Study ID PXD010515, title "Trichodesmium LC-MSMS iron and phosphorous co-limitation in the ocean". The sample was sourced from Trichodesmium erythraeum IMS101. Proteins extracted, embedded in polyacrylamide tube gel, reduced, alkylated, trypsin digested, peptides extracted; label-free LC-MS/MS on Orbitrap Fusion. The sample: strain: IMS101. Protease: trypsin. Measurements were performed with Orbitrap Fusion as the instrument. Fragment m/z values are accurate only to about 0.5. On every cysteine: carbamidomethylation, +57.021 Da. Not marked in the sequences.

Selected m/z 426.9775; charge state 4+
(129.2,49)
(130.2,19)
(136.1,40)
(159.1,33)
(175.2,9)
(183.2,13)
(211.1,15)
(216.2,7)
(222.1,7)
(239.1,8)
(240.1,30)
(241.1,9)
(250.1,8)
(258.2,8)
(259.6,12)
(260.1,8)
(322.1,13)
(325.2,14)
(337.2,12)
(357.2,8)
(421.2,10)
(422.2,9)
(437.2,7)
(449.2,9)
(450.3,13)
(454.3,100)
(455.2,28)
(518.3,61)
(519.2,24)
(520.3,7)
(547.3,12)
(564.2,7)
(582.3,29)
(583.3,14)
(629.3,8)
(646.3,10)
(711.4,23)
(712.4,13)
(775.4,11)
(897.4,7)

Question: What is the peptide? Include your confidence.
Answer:
* QKPLNYWEKPVM(+15.99)R: 99%

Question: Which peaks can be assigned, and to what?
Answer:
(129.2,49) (b2++)
(130.2,19) (?)
(136.1,40) (immonium Y)
(159.1,33) (immonium W)
(175.2,9) (y1)
(183.2,13) (?)
(211.1,15) (y3++)
(216.2,7) (?)
(222.1,7) (?)
(239.1,8) (b2-H2O)
(240.1,30) (b2-NH3)
(241.1,9) (?)
(250.1,8) (?)
(258.2,8) (?)
(259.6,12) (?)
(260.1,8) (y4++)
(322.1,13) (y2)
(325.2,14) (?)
(337.2,12) (b3-NH3)
(357.2,8) (?)
(421.2,10) (y3)
(422.2,9) (?)
(437.2,7) (?)
(449.2,9) (b4-H2O)
(450.3,13) (b4-NH3)
(454.3,100) (?)
(455.2,28) (?)
(518.3,61) (y4)
(519.2,24) (y4 13C)
(520.3,7) (?)
(547.3,12) (?)
(564.2,7) (b5-NH3)
(582.3,29) (?)
(583.3,14) (?)
(629.3,8) (y5-NH3)
(646.3,10) (y5)
(711.4,23) (?)
(712.4,13) (?)
(775.4,11) (y6)
(897.4,7) (?)

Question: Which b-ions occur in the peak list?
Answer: b2.

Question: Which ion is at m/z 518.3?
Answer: m/z 518.3 is identified as y4, representing the last 4 residues (PVMR), charge 1+.

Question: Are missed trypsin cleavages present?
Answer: Zero.

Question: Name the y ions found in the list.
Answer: y1, y2, y3, y4, y5 and y6.